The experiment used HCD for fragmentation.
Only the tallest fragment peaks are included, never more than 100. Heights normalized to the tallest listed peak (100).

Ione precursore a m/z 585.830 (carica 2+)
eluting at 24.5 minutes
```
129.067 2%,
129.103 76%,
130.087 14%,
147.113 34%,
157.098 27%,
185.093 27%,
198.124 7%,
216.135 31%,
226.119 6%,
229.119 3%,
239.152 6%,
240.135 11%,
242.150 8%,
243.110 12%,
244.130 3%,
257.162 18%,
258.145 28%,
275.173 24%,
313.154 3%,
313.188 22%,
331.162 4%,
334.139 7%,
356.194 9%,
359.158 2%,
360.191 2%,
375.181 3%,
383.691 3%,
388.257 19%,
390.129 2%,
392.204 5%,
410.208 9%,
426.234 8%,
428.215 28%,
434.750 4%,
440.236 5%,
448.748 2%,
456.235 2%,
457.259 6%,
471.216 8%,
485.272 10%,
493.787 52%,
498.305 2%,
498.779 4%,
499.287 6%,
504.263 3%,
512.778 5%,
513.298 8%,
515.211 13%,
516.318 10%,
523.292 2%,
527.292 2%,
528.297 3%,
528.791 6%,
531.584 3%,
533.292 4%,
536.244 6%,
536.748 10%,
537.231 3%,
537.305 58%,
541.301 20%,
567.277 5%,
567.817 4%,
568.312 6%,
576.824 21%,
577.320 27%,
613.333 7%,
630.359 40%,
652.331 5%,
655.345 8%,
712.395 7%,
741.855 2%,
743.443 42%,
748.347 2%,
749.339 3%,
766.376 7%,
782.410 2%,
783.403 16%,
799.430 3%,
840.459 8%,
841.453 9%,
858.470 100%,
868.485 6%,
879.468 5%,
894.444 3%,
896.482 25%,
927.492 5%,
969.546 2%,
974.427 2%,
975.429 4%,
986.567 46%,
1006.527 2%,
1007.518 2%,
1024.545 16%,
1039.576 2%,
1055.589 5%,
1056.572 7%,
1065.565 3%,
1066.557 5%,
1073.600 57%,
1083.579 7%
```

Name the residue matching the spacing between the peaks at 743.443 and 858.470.
The residue matching the gap of 115.027 is aspartate (D), residue mass 115.027.

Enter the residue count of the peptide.
Length: 10 residues.

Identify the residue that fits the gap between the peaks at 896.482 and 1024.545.
The step is 128.063; glutamine (Q) has residue mass 128.059 and matches it.

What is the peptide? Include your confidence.
PSKDINQLQK
Match confidence: very high, 99%

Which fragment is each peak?
y7	858.470
y1-H2O	129.103
y9++	537.305
y9	1073.600
y8++	493.787
y8	986.567
y6	743.443
y5	630.359
y1	147.113
int SK	216.135
b4	428.215
y2-NH3	258.145
a2	157.098
b2	185.093
p-NH3++	577.320
b8	896.482
y2	275.173
b3	313.188
p-H2O++	576.824
b5	541.301
y3	388.257
y2-H2O	257.162
b9	1024.545
b7	783.403
y1-NH3	130.087
int NQ	243.110
y8-NH3++	485.272
y4	516.318
b4-H2O	410.208
int INQ	356.194
int QL	242.150
y7-H2O	840.459
b6	655.345
b7-NH3	766.376
y9-NH3	1056.572
int SK-H2O	198.124
y5-NH3	613.333
y4-NH3	499.287
y9-NH3++	528.791
b7++	392.204
b8-NH3++	440.236
y9-H2O	1055.589
b8-NH3	879.468
b9++	512.778
int SKD	331.162
b7-NH3++	383.691
y9-H2O++	528.297
int KD	244.130
b9-NH3++	504.263
int SKD-H2O	313.154
int DI	229.119
b9-NH3	1007.518
b8++	448.748
b9-H2O	1006.527
b5-H2O	523.292
y4-H2O	498.305
y8-NH3	969.546